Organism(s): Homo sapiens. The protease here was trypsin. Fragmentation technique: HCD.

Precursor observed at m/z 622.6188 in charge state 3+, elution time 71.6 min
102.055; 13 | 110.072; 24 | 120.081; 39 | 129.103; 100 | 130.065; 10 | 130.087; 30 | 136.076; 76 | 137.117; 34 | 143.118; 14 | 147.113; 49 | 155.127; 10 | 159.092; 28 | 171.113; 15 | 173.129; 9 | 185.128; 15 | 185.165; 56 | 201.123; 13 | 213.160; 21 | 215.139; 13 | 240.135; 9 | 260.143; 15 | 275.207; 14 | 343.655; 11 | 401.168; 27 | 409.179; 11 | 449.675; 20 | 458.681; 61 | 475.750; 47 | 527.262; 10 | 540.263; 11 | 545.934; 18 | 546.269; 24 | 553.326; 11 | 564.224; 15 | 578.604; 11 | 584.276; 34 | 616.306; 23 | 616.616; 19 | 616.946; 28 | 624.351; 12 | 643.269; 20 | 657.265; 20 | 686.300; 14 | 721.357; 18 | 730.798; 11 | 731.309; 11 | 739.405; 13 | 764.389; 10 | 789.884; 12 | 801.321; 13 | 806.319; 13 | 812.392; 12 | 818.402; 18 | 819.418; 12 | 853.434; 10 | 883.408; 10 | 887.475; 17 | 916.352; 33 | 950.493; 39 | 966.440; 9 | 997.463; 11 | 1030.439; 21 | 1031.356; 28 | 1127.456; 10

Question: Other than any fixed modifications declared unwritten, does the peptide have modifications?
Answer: Yes, namely deamidation on N1.

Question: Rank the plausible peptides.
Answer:
1. N[Deamidated]DGHYRGDPNWFMKK: 99%

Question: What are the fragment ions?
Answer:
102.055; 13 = ? | 110.072; 24 = immonium H | 120.081; 39 = immonium F | 129.103; 100 = y1-H2O+ | 130.065; 10 = ? | 130.087; 30 = y1-NH3+ | 136.076; 76 = immonium Y | 137.117; 34 = ? | 143.118; 14 = ? | 147.113; 49 = y1+ | 155.127; 10 = ? | 159.092; 28 = immonium W | 171.113; 15 = ? | 173.129; 9 = ? | 185.128; 15 = ? | 185.165; 56 = ? | 201.123; 13 = ? | 213.160; 21 = ? | 215.139; 13 = ? | 240.135; 9 = ? | 260.143; 15 = internal-MK | 275.207; 14 = y2+ | 343.655; 11 = ? | 401.168; 27 = b7++ | 409.179; 11 = ? | 449.675; 20 = b8-H2O++ | 458.681; 61 = b8++ | 475.750; 47 = y7++ | 527.262; 10 = ? | 540.263; 11 = ? | 545.934; 18 = y13+++ | 546.269; 24 = y13+++ isotope | 553.326; 11 = y4+ | 564.224; 15 = b10++ | 578.604; 11 = ? | 584.276; 34 = y14+++ | 616.306; 23 = ? | 616.616; 19 = precursor-H2O+++ | 616.946; 28 = precursor-NH3+++ | 624.351; 12 = ? | 643.269; 20 = ? | 657.265; 20 = b11++ | 686.300; 14 = ? | 721.357; 18 = y11++ | 730.798; 11 = b12++ | 731.309; 11 = ? | 739.405; 13 = y5+ | 764.389; 10 = ? | 789.884; 12 = y12++ | 801.321; 13 = b7+ | 806.319; 13 = ? | 812.392; 12 = ? | 818.402; 18 = y13++ | 819.418; 12 = ? | 853.434; 10 = y6+ | 883.408; 10 = ? | 887.475; 17 = ? | 916.352; 33 = b8+ | 950.493; 39 = y7+ | 966.440; 9 = ? | 997.463; 11 = ? | 1030.439; 21 = ? | 1031.356; 28 = ? | 1127.456; 10 = b10+